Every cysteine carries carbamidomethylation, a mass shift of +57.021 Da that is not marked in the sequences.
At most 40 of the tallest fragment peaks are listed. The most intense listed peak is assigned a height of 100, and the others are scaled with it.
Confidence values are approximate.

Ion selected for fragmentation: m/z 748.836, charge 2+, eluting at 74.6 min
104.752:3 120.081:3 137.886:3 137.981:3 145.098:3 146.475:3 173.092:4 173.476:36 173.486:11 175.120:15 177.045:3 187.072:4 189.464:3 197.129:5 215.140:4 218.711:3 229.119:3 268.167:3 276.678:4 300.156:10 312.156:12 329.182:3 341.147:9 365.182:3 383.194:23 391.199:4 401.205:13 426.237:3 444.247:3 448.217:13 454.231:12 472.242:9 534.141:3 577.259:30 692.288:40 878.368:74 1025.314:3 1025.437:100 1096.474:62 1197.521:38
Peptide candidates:
1) ADLTAFWDEGTDR, confident, 99%
PTMs: none; Elemental formula: C65H93N17O24; Intensity explained: 81%; Bond coverage: 10 of 12; Species: Nitratidesulfovibrio vulgaris
Peak identities: [(175.120, "y1"), (391.199, "y3"), (448.217, "y4"), (577.259, "y5"), (692.288, "y6"), (878.368, "y7"), (1025.437, "y8"), (1096.474, "y9"), (1197.521, "y10"), (187.072, "b2"), (300.156, "b3"), (401.205, "b4"), (472.242, "b5"), (383.194, "b4-H2O"), (454.231, "b5-H2O"), (444.247, "a5"), (145.098, "internal TA-CO"), (173.092, "internal TA"), (197.129, "internal LT-H2O"), (215.140, "internal LT"), (229.119, "internal DL"), (120.081, "F immonium")]

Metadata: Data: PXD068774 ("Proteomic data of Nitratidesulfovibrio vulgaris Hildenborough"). This one is from Nitratidesulfovibrio vulgaris str. Hildenborough. Cell pellets freeze-thaw lysed, deoxycholate, DTT/IAA, in-solution trypsin digestion, BSA spike, C18 ziptip desalting; nanoLC C18 120-min gradient, Orbitrap Fusion positive mode, CID MS2 in ion trap, label-free. Sample details: strain: Hildenborough DSM 644; material: whole cell pellet; treatment: no sulfamethoxazole; dose: 0 µM; medium: hydrogen, acetate, sulfate; time: day 31, late stationary phase; extract: tryptic digest of crude extract. enzyme=trypsin. Measured on Orbitrap Fusion (HCD).